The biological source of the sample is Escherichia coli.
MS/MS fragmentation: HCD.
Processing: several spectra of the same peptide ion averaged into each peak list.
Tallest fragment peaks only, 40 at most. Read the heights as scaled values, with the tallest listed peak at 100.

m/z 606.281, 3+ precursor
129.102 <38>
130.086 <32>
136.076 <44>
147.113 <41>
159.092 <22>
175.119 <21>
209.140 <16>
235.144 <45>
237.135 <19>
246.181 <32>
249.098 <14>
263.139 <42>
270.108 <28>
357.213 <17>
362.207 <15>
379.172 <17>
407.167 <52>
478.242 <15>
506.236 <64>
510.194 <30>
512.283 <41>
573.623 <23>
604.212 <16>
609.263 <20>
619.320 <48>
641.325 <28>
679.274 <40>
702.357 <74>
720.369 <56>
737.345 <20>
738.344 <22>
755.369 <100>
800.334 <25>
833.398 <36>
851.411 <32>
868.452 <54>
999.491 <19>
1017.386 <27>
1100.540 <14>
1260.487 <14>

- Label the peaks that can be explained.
  147.113	y1
246.181	y2
512.283	y4
641.325	y5
755.369	y6
868.452	y7
999.491	y8
1100.540	y9
604.212	b5
129.102	y1-H2O
130.086	y1-NH3
357.213	y3-H2O
738.344	y6-NH3
270.108	b3-H3PO4
407.167	b4-H3PO4
506.236	b5-H3PO4
619.320	b6-H3PO4
720.369	b7-H3PO4
800.334	b7-H2O
851.411	b8-H3PO4
573.623	p-H3PO4+++
209.140	int(HV-CO)
237.135	int(HV)
510.194	int(NEHE)

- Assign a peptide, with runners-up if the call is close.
  S[+79.9663]AEHVLTMLNEHEVK
Estimated confidence: very strong, 99%